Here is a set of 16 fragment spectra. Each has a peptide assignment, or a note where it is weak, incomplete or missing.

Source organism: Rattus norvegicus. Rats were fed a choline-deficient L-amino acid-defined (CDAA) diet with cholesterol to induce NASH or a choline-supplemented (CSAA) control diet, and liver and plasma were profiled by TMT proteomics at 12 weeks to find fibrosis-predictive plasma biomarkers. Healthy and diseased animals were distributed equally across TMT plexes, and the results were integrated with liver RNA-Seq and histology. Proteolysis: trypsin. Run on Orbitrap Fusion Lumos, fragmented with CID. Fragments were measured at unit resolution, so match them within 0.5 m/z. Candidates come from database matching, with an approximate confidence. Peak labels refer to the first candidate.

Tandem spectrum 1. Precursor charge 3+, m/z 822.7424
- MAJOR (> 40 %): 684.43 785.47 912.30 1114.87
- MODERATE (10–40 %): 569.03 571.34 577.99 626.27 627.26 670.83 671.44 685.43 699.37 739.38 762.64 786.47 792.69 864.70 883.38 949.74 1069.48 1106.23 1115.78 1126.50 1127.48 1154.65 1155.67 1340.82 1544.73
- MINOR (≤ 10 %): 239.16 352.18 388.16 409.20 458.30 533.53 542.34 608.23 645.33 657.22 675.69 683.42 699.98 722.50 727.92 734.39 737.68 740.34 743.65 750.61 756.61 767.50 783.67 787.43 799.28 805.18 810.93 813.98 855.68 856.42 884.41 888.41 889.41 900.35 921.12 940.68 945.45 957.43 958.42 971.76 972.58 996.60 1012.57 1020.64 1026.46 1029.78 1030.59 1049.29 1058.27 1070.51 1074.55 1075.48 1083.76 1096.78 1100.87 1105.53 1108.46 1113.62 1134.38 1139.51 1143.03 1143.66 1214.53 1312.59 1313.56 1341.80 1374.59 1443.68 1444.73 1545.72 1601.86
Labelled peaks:
| m/z | ion |
|---|---|
| 239.16 | y2 |
| 352.18 | y3 |
| 409.20 | y4 |
| 569.03 | y5 |
| 626.27 | y6 |
| 739.38 | y7 |
| 883.38 | y9 |
| 1012.57 | y10 |
| 1069.48 | y11 |
| 1126.50 | y12 |
| 1312.59 | y13 |
| 458.30 | b2 |
| 571.34 | b3 |
| 684.43 | b4 |
| 785.47 | b5 |
| 996.60 | b7 |
| 1154.65 | b9 |
| 577.99 | b9(2+) |
| 1340.82 | b10 |
| 670.83 | b10(2+) |
| 699.37 | b11(2+) |
| 727.92 | b12(2+) |
| 792.69 | b13(2+) |
| 864.70 | b15(2+) |
| 921.12 | b16(2+) |
| 949.74 | b17(2+) |
| 1029.78 | b18(2+) |
| 1058.27 | b19(2+) |
| 1114.87 | b20(2+) |
| 1143.03 | b21(2+) |
| 608.23 | y6-H2O |
| 1108.46 | y12-H2O |
| 767.50 | b5-H2O |
| 855.68 | b15-H2O(2+) |
| 912.30 | b16-H2O(2+) |
| 1105.53 | b20-H2O(2+) |
| 627.26 | y6 13C |
| 685.43 | b4 13C |
| 740.34 | y7 13C |
| 786.47 | b5 13C |
| 884.41 | y9 13C |
| 1070.51 | y11 13C |
| 1127.48 | y12 13C |
| 1155.67 | b9 13C |
| 1313.56 | y13 13C |
| 1341.80 | b10 13C |
Rank 1: [TMT6plex]-EVIITPNSAWGGEGSLGC[Carbamidomethyl]GIGY
ID confidence: very high

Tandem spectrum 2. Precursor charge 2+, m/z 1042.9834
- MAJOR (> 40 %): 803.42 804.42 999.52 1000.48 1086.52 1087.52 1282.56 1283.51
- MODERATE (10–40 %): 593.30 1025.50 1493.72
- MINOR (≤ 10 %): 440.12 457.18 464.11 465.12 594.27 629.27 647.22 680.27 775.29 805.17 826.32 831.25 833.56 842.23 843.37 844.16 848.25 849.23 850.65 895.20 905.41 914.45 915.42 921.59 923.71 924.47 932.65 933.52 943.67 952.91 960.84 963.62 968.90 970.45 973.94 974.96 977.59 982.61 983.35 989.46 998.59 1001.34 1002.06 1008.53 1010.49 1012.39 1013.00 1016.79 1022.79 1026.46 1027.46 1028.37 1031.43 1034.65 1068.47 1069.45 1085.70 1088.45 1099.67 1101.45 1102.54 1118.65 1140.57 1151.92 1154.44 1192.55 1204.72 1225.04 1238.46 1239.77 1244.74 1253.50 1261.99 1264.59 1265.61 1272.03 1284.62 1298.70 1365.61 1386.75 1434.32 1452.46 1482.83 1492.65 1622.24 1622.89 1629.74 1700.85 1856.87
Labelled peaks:
| m/z | ion |
|---|---|
| 457.18 | y4 |
| 1282.56 | y12 |
| 1492.65 | y14 |
| 593.30 | b3 |
| 803.42 | b5 |
| 999.52 | b7 |
| 1264.59 | y12-H2O |
| 1086.52 | y10 or b8 |
| 594.27 | b3 13C |
| 804.42 | b5 13C |
Rank 1: [TMT6plex]-SFEPLPVSPSDDQAM[Oxidation]GY
ID confidence: low

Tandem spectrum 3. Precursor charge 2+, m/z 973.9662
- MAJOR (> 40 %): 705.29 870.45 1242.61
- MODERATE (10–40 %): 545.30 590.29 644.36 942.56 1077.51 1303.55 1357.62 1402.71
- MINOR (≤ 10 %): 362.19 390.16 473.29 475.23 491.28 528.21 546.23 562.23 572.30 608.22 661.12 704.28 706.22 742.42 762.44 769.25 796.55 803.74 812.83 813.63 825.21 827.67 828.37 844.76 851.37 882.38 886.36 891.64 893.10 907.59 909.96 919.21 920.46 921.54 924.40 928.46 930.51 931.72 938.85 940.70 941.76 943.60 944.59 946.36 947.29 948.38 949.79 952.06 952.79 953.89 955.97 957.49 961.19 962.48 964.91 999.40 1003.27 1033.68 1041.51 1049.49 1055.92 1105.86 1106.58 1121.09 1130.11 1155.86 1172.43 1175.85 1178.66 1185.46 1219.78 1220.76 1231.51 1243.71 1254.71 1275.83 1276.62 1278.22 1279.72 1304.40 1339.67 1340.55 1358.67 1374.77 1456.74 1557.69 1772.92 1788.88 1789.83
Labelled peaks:
| m/z | ion |
|---|---|
| 545.30 | y4 |
| 644.36 | y5 |
| 870.45 | y7 |
| 999.40 | y8 |
| 1242.61 | y10 |
| 1357.62 | y11 |
| 1456.74 | y12 |
| 1557.69 | y13 |
| 390.16 | b1 |
| 491.28 | b2 |
| 590.29 | b3 |
| 705.29 | b4 |
| 762.44 | b5 |
| 948.38 | b6 |
| 1077.51 | b7 |
| 1303.55 | b9 |
| 1402.71 | b10 |
| 1772.92 | b13 |
| 528.21 | y4-NH3 |
| 1339.67 | y11-H2O |
| 473.29 | b2-H2O |
| 572.30 | b3-H2O |
| 930.51 | b6-H2O |
| 362.19 | a1 |
| 562.23 | a3 |
| 920.46 | a6 |
| 1049.49 | a7 |
| 964.91 | precursor-H2O(2+) |
| 546.23 | y4 13C |
| 706.22 | b4 13C |
| 1243.71 | y10 13C |
| 1304.40 | b9 13C |
| 1358.67 | y11 13C |
Rank 1: [TMT6plex]-C[Carbamidomethyl]TVN[Deamidated]GWEPEVPC[Carbamidomethyl]LR
ID confidence: very high

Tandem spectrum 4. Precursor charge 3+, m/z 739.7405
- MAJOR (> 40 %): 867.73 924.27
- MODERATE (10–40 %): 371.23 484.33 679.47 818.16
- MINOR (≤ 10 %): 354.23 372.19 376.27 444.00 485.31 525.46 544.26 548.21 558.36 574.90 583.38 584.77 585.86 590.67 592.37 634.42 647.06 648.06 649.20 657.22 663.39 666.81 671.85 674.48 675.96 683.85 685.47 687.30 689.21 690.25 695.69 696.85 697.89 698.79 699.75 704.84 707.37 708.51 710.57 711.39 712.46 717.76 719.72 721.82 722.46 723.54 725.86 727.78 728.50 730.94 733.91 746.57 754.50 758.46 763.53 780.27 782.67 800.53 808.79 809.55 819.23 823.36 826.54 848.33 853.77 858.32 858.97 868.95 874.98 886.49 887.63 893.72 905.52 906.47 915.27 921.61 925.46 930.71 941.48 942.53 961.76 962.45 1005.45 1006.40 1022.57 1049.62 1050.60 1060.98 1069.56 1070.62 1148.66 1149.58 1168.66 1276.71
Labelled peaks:
| m/z | ion |
|---|---|
| 371.23 | y3 |
| 484.33 | y4 |
| 583.38 | y5 |
| 711.39 | y7 |
| 941.48 | y9 |
| 1069.56 | y10 |
| 584.77 | y11(2+) |
| 558.36 | b3 |
| 758.46 | b5 |
| 886.49 | b6 |
| 1049.62 | b7 |
| 1148.66 | b8 |
| 782.67 | b12(2+) |
| 818.16 | b13(2+) |
| 867.73 | b14(2+) |
| 924.27 | b15(2+) |
| 372.19 | y3 13C |
| 485.31 | y4 13C |
| 712.46 | y7 13C |
| 887.63 | b6 13C |
| 942.53 | y9 13C |
| 1050.60 | b7 13C |
| 1070.62 | y10 13C |
| 1149.58 | b8 13C |
Rank 1: [TMT6plex]-TQVTVQYVQDN[Deamidated]GAVIPVR
ID confidence: high

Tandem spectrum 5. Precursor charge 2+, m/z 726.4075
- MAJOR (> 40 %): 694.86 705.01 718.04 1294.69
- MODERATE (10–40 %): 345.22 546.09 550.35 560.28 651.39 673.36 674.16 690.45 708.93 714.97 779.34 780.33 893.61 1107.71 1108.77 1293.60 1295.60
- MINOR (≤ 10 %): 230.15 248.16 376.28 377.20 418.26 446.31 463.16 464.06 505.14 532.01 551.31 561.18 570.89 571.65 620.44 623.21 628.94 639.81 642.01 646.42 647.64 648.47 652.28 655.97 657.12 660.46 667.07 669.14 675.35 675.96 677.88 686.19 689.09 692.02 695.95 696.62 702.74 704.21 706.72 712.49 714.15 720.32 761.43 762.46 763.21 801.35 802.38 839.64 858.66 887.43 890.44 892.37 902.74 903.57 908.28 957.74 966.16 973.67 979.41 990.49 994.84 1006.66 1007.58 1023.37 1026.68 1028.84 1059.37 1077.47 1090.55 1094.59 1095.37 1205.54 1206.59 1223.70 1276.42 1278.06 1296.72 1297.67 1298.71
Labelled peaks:
| m/z | ion |
|---|---|
| 376.28 | y1 |
| 550.35 | y3 |
| 651.39 | y4 |
| 779.34 | y5 |
| 1006.66 | y7 |
| 1107.71 | y8 |
| 345.22 | b1 |
| 560.28 | b3 |
| 673.36 | b4 |
| 801.35 | b5 |
| 761.43 | y5-H2O |
| 1090.55 | y8-NH3 |
| 418.26 | a2 |
| 551.31 | y3 13C |
| 652.28 | y4 13C |
Rank 1: [TMT6plex]-DTNIQTSSK[TMT6plex]
ID confidence: very high

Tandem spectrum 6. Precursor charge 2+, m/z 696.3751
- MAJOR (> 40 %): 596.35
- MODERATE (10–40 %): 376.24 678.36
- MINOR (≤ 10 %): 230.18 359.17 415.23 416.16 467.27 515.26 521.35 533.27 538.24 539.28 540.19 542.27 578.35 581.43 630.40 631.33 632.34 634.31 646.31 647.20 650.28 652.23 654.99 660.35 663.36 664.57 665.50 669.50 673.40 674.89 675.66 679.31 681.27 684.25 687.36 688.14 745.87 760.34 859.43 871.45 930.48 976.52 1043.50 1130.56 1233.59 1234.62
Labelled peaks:
| m/z | ion |
|---|---|
| 632.34 | y6 |
| 976.52 | y9 |
| 631.33 | b4 |
| 760.34 | b5 |
| 859.43 | b6 |
| 930.48 | b7 |
| 1043.50 | b8 |
| 1130.56 | b9 |
| 515.26 | y5-H2O |
| 687.36 | precursor-H2O(2+) |
Rank 1: [TMT6plex]-GESQEVAISSR
ID confidence: moderate

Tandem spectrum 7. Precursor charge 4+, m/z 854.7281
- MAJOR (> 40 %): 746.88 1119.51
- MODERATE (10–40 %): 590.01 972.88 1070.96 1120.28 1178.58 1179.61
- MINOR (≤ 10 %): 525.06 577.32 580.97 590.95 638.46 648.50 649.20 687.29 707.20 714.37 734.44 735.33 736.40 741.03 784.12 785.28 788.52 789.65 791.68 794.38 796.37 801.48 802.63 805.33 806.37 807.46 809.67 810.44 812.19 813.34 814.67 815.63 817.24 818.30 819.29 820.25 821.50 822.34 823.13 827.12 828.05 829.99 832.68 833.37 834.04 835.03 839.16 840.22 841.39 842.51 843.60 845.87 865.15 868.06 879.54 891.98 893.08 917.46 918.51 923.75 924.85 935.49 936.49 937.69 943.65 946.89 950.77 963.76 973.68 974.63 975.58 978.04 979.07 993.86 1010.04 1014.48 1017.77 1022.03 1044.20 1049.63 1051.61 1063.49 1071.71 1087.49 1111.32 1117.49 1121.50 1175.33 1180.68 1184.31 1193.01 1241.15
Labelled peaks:
| m/z | ion |
|---|---|
| 972.88 | y15(2+) |
| 649.20 | y15(3+) |
| 1070.96 | y17(2+) |
| 1119.51 | y18(2+) |
| 746.88 | y18(3+) |
| 1184.31 | y19(2+) |
| 1241.15 | y20(2+) |
| 577.32 | b3 |
| 648.50 | b4 |
| 735.33 | b5 |
| 806.37 | b6 |
| 935.49 | b7 |
| 1049.63 | b8 |
| 1178.58 | b9 |
| 590.01 | b9(2+) |
| 788.52 | b6-H2O |
| 736.40 | b5 13C |
| 807.46 | b6 13C |
| 936.49 | b7 13C |
| 1179.61 | b9 13C |
Rank 1: [TMT6plex]-SLFASAENEPPVPLVGN[Deamidated]WRPPQPIK[TMT6plex]GR
ID confidence: moderate
Lower-ranked matches: [TMT6plex]-SLFASAENEPPVPLVGNWRPPQ[Deamidated]PIK[TMT6plex]GR [very low]
The fragments leave the site open.

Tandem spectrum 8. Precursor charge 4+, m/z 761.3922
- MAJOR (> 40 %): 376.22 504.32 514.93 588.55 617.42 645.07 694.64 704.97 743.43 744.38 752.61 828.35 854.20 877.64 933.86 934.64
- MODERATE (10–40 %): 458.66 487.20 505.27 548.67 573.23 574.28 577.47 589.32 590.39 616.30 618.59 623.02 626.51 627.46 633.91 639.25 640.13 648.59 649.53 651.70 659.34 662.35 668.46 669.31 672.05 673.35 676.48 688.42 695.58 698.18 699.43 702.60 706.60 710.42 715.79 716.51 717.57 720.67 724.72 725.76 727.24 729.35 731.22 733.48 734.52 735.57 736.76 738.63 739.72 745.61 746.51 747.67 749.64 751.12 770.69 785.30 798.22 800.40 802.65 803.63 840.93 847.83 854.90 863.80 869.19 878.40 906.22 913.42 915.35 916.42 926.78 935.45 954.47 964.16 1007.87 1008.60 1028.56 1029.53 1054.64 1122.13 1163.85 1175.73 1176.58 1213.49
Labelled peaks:
| m/z | ion |
|---|---|
| 376.22 | y1 |
| 504.32 | y2 |
| 617.42 | y3 |
| 716.51 | y4 |
| 645.07 | y10(2+) |
| 694.64 | y11(2+) |
| 854.20 | y14(2+) |
| 933.86 | y15(2+) |
| 800.40 | b6 |
| 915.35 | b7 |
| 1028.56 | b8 |
| 1175.73 | b9 |
| 828.35 | b13(2+) |
| 877.64 | b14(2+) |
| 1029.53 | b8 13C |
Rank 1: [TMT6plex]-ASDSPIDLFC[Carbamidomethyl]GDFVGDISEAVIQK[TMT6plex] selected as M+1
ID confidence: very high

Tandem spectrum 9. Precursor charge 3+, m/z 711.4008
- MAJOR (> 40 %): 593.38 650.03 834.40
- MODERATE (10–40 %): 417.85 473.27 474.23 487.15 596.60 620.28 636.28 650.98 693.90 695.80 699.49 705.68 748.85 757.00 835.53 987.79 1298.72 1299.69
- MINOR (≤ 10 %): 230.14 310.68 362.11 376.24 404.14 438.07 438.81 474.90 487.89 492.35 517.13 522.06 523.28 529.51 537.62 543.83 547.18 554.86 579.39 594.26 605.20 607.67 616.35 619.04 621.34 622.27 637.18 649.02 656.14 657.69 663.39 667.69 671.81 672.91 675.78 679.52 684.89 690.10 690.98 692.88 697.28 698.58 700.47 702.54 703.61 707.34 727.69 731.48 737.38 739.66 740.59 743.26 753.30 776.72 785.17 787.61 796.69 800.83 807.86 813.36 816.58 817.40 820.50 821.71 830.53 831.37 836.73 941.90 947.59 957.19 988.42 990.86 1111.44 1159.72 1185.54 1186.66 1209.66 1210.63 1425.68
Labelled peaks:
| m/z | ion |
|---|---|
| 376.24 | y1 |
| 473.27 | y2 |
| 636.28 | y3 |
| 737.38 | y4 |
| 834.40 | y5 |
| 417.85 | y5(2+) |
| 947.59 | y6 |
| 1159.72 | y8 |
| 487.15 | b6(2+) |
| 543.83 | b7(2+) |
| 1185.54 | b8 |
| 593.38 | b8(2+) |
| 1298.72 | b9 |
| 650.03 | b9(2+) |
| 748.85 | b11(2+) |
| 830.53 | b12(2+) |
| 705.68 | precursor-H2O(3+) |
| 474.23 | y2 13C |
| 637.18 | y3 13C |
| 835.53 | y5 13C |
| 1186.66 | b8 13C |
| 1299.69 | b9 13C |
Rank 1: [TMT6plex]-QSRPC[Carbamidomethyl]DIVIPTYPK[TMT6plex]
ID confidence: very high

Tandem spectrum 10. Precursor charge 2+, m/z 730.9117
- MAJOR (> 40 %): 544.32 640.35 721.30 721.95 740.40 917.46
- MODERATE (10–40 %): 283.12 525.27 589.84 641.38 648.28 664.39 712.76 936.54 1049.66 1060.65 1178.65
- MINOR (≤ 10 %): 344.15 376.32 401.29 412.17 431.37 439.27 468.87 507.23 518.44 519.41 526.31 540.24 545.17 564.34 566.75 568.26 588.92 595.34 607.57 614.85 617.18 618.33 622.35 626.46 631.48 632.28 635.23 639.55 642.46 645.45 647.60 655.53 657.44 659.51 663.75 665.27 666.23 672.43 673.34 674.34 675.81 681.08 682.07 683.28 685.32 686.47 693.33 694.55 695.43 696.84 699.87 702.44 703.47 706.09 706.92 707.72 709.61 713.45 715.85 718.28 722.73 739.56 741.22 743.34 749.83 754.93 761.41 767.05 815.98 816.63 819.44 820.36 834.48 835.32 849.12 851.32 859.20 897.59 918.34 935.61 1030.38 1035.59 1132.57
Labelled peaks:
| m/z | ion |
|---|---|
| 283.12 | y2 |
| 412.17 | y3 |
| 525.27 | y4 |
| 721.30 | y6 |
| 917.46 | y8 |
| 344.15 | b1 |
| 544.32 | b3 |
| 641.38 | b4 |
| 740.40 | b5 |
| 936.54 | b7 |
| 1049.66 | b8 |
| 1178.65 | b9 |
| 507.23 | y4-H2O |
| 819.44 | b6-H2O |
| 721.95 | precursor-H2O(2+) |
| 545.17 | b3 13C |
| 642.46 | b4 13C |
| 741.22 | b5 13C |
| 918.34 | y8 13C |
Rank 1: [TMT6plex]-NSLPVPVLETY
ID confidence: very high

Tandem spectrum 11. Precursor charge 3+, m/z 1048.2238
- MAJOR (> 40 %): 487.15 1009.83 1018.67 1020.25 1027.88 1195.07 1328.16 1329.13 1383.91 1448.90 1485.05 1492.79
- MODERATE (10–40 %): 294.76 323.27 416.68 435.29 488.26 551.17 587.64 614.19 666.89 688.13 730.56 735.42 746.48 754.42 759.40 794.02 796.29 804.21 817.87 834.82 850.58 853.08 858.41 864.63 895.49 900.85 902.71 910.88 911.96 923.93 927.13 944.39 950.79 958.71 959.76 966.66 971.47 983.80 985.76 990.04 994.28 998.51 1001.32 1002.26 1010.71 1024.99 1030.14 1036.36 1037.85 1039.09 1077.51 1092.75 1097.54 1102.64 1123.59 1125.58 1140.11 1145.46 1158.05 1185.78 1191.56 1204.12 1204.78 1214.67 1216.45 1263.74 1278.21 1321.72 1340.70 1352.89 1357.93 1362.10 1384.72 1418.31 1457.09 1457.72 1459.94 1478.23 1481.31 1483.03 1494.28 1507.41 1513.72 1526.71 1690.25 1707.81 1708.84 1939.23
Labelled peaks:
| m/z | ion |
|---|---|
| 294.76 | y5(2+) |
| 735.42 | y6 |
| 864.63 | y7 |
| 804.21 | y11(2+) |
| 1707.81 | y12 |
| 910.88 | y13(2+) |
| 1092.75 | y16(2+) |
| 1195.07 | y18(2+) |
| 1328.16 | y21(2+) |
| 487.15 | b2 |
| 754.42 | b5 |
| 958.71 | b7 |
| 1321.72 | b10 |
| 1204.12 | b17(2+) |
| 1448.90 | b21(2+) |
| 759.40 | b12-H2O(2+) |
| 959.76 | b7 13C |
| 1708.84 | y12 13C |
Rank 1: [TMT6plex]-QEPGLGFSFELTEQQK[TMT6plex]EFQTIAR selected as M+1
ID confidence: very high

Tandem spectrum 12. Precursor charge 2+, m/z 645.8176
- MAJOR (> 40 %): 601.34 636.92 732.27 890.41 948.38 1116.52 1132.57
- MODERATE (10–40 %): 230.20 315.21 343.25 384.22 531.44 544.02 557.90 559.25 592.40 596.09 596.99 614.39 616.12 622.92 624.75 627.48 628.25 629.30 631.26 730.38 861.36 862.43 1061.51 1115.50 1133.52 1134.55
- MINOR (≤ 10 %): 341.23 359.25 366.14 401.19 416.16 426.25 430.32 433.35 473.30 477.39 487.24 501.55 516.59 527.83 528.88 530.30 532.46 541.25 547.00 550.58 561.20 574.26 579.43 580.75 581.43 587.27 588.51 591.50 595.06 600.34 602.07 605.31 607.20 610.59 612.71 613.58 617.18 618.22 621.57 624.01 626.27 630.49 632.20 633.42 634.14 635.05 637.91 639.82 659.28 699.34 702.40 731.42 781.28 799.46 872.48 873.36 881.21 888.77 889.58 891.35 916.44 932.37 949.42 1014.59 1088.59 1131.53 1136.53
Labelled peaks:
| m/z | ion |
|---|---|
| 401.19 | y3 |
| 561.20 | y4 |
| 732.27 | y6 |
| 861.36 | y7 |
| 948.38 | y8 |
| 343.25 | b1 |
| 430.32 | b2 |
| 559.25 | b3 |
| 730.38 | b5 |
| 890.41 | b6 |
| 1116.52 | b8 |
| 384.22 | y3-NH3 |
| 541.25 | b3-H2O |
| 872.48 | b6-H2O |
| 873.36 | b6-NH3 |
| 315.21 | a1 |
| 531.44 | a3 |
| 702.40 | a5 |
| 862.43 | a6 |
| 636.92 | precursor-H2O(2+) |
| 731.42 | b5 13C |
| 891.35 | b6 13C |
| 949.42 | y8 13C |
Rank 1: [TMT6plex]-ISEGNC[Carbamidomethyl]PER
ID confidence: very high

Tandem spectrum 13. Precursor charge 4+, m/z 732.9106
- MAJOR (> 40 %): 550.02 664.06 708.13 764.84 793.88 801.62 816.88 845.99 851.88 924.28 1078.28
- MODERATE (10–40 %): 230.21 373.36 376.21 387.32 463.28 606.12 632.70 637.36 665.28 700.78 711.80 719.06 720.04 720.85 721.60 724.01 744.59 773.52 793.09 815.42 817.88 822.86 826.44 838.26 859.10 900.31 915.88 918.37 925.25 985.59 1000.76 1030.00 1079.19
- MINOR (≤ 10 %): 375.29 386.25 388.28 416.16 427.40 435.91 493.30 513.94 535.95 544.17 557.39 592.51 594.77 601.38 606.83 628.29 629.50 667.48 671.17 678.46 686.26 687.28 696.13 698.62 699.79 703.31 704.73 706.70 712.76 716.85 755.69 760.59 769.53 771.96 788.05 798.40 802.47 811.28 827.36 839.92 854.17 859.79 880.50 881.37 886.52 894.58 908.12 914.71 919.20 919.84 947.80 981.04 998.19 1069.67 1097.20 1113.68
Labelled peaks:
| m/z | ion |
|---|---|
| 629.50 | y3 |
| 815.42 | y4 |
| 985.59 | y6 |
| 1113.68 | y7 |
| 696.13 | y9(2+) |
| 744.59 | y10(2+) |
| 801.62 | y11(2+) |
| 859.10 | y12(2+) |
| 915.88 | y13(2+) |
| 981.04 | y14(2+) |
| 1030.00 | y15(2+) |
| 1078.28 | y16(2+) |
| 838.26 | y17(3+) |
| 416.16 | b1 |
| 773.52 | b2 |
| 387.32 | b2(2+) |
| 550.02 | b5(2+) |
| 664.06 | b7(2+) |
| 720.85 | b8(2+) |
| 769.53 | b9(2+) |
| 826.44 | b10(2+) |
| 908.12 | b11(2+) |
| 1000.76 | b13(2+) |
Rank 1: [TMT6plex]-WK[TMT6plex]PPMIDNPNYQGIWK[TMT6plex]PR selected as M+1
ID confidence: high

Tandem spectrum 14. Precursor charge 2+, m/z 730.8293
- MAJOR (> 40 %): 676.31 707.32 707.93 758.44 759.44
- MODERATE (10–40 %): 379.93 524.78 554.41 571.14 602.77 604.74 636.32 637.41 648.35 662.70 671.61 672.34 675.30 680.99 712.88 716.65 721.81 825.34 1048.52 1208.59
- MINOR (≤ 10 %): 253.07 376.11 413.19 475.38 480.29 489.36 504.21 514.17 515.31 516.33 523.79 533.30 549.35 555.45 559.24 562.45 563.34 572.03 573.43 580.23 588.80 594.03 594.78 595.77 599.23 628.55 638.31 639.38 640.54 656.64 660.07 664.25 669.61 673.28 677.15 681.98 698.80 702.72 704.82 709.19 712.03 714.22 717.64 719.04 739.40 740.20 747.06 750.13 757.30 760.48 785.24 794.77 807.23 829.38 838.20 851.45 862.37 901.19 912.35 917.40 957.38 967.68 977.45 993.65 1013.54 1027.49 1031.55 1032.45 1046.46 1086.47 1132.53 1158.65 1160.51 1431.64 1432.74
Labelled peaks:
| m/z | ion |
|---|---|
| 253.07 | y2 |
| 413.19 | y3 |
| 599.23 | y5 |
| 825.34 | y7 |
| 912.35 | y8 |
| 1013.54 | y9 |
| 1160.51 | y10 |
| 549.35 | b3 |
| 636.32 | b4 |
| 862.37 | b6 |
| 977.45 | b7 |
| 1048.52 | b8 |
| 1208.59 | b9 |
| 807.23 | y7-H2O |
| 721.81 | precursor-H2O(2+) |
Rank 1: [TMT6plex]-AFTSPEDAC[Carbamidomethyl]SF
ID confidence: high

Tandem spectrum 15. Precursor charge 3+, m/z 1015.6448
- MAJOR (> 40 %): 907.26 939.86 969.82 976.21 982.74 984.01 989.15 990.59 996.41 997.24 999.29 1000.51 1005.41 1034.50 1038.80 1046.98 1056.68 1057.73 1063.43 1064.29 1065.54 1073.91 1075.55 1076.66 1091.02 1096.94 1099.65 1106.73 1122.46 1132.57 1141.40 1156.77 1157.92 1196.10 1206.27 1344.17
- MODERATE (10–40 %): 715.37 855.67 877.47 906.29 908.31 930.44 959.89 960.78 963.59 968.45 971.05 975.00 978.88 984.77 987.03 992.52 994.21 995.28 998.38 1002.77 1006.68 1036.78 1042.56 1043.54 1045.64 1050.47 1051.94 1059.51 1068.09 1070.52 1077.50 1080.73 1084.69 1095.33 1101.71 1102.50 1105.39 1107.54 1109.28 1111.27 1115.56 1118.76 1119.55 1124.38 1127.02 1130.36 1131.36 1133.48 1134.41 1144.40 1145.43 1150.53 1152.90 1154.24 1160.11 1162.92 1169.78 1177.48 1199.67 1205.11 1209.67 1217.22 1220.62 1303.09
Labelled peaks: no assignments
Rank 1: unassigned

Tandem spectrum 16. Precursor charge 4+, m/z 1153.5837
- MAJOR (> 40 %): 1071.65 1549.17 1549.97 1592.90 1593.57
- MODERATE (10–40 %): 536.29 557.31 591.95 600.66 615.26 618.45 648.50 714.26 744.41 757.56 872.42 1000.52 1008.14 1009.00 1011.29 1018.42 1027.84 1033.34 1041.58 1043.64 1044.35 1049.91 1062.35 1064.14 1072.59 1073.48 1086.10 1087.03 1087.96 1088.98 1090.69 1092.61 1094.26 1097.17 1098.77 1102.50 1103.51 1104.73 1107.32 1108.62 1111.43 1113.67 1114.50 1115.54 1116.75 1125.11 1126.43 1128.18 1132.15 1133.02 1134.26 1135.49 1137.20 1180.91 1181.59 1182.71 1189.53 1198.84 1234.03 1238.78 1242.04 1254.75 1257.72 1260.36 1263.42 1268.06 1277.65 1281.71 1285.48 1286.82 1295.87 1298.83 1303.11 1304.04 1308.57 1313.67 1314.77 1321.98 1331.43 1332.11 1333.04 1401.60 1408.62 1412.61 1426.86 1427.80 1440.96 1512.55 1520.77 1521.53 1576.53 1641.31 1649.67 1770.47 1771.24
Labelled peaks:
| m/z | ion |
|---|---|
| 618.45 | y3 |
| 1071.65 | y7 |
| 1198.84 | y19(2+) |
| 1263.42 | y20(2+) |
| 1298.83 | y21(2+) |
| 1440.96 | y24(2+) |
| 1520.77 | y25(2+) |
| 1549.17 | y26(2+) |
| 1592.90 | y27(2+) |
| 1649.67 | y28(2+) |
| 615.26 | b5 |
| 744.41 | b6 |
| 872.42 | b7 |
| 1000.52 | b8 |
| 1113.67 | b9 |
| 1426.86 | b12 |
| 1043.64 | b19(2+) |
| 1257.72 | b23(2+) |
| 1321.98 | b25(2+) |
| 1576.53 | b29(2+) |
| 1770.47 | b32(2+) |
| 1182.71 | b10-H2O |
| 1072.59 | y7 13C |
| 1114.50 | b9 13C |
| 1427.80 | b12 13C |
Rank 1: [TMT6plex]-GSLGAEQQLSLISGC[Carbamidomethyl]GNLAEAVEGAMHIQEC[Carbamidomethyl]VPENLELK[TMT6plex] selected as M+1
ID confidence: moderate
Lower-ranked matches: [TMT6plex]-GSLGAEQQLSLISGC[Carbamidomethyl]GN[Deamidated]LAEAVEGAMHIQEC[Carbamidomethyl]VPENLELK[TMT6plex] [very low]
A deamidated peptide is hard to tell from a heavier isotope of the unmodified one.